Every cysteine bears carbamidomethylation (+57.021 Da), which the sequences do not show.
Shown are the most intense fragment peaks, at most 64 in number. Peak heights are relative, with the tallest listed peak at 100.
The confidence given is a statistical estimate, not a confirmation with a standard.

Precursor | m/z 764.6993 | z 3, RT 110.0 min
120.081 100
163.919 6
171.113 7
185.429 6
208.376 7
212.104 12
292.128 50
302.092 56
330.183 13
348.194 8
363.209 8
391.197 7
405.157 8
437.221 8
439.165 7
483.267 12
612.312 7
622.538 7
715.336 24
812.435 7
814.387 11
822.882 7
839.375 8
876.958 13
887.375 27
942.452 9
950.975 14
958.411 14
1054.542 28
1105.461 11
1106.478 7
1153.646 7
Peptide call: ISFM(ox)GLPTPNLFAGGENMHSR
Certainty: very likely
Other candidates: LSFM(ox)GLPTPNLFAGGENMHSR (long shot)
Modifications: oxidation on M4
Calculated mass: 2291.0827 Da
Error: -2.9 ppm
Matched intensity: 40%
Observed mass: 2291.076 Da
Stretches of unproven order: I1-F3, M4-L6, P7-T8, P9-F12, G14-R21
Identified fragments for the first candidate: 120.081 imm. F; 330.183 b3-H2O; 348.194 b3; 439.165 internal SFM(ox)G; 715.336 y13++; 814.387 y15++; 887.375 y8; 958.411 y9

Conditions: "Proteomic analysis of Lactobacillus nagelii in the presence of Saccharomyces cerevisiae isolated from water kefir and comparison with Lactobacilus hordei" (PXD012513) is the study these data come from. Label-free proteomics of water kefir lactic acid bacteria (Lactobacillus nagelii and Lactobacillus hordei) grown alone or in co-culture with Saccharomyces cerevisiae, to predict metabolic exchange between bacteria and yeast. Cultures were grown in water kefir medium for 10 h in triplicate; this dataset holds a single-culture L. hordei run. The sample was digested using trypsin. Which instrument and fragmentation? Q Exactive HF and HCD.